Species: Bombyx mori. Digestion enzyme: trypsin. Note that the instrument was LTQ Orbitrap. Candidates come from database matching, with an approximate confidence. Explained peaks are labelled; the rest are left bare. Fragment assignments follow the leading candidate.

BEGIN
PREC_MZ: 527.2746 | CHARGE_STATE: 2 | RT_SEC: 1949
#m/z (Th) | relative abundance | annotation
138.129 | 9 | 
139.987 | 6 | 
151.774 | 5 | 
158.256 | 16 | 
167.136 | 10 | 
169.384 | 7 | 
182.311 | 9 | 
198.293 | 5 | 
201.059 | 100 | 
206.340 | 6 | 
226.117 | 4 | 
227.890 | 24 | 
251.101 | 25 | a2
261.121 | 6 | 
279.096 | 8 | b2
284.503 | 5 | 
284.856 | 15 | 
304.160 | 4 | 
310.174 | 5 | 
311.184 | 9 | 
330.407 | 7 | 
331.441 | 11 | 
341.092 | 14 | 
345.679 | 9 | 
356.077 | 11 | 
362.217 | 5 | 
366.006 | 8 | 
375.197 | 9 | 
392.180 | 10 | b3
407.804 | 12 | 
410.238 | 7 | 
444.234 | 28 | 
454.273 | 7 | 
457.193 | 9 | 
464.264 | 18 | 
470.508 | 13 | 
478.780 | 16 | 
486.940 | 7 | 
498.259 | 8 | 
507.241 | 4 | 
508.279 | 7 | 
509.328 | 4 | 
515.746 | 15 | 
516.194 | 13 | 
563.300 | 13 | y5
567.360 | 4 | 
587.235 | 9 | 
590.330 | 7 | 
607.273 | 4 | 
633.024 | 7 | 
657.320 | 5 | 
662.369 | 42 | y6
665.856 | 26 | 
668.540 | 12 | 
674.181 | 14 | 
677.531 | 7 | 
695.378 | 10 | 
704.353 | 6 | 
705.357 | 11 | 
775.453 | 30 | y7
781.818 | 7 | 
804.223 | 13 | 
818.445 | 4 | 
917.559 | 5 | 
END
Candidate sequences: {"N(+0.98)YIVEISSK": "speculative"}